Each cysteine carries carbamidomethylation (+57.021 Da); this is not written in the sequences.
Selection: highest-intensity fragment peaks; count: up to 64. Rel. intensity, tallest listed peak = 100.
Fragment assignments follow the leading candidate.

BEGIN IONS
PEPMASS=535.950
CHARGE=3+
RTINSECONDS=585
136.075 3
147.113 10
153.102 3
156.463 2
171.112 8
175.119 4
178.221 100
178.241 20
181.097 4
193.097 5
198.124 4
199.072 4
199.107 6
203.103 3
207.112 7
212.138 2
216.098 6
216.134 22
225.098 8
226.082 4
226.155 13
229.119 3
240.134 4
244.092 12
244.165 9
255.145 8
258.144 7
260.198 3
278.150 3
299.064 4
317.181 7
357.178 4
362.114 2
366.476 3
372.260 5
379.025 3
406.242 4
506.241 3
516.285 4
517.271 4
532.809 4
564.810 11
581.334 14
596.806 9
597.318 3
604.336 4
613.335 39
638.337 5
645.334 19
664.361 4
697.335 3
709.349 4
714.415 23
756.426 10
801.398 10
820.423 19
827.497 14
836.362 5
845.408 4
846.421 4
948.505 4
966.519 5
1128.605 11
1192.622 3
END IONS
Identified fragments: [(147.113, "y1"), (198.124, "b2-H2O"), (199.107, "b2-NH3"), (216.134, "b2"), (260.198, "y2"), (317.181, "b3"), (564.810, "y10-CH4SO++"), (596.806, "y10++"), (613.335, "y11-CH4SO++"), (645.334, "y11++"), (756.426, "y7-CH4SO"), (820.423, "y7"), (1128.605, "y10-CH4SO")]
Suggested sequence: SKTPPM[+15.9949]KPQTSM[+15.9949]LK [almost certain, 99%]
Mods: oxidation on M6 and oxidation on M12
Molecular formula: C68H120N18O22S2
Calculated mass: 1604.8266 Da
Intensity explained: 30%
Bond coverage: 6 of 13
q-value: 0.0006
Residues whose order the peaks leave open: S1-K2, P5-K7, P8-M12

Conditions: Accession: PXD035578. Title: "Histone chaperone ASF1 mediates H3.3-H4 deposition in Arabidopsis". Sample from Arabidopsis thaliana. Recorded for this sample: strain: Col-0; method: IP-MS, 140 min gradient, Orbitrap. Protease for the digest: trypsin. The fragmentation method was HCD.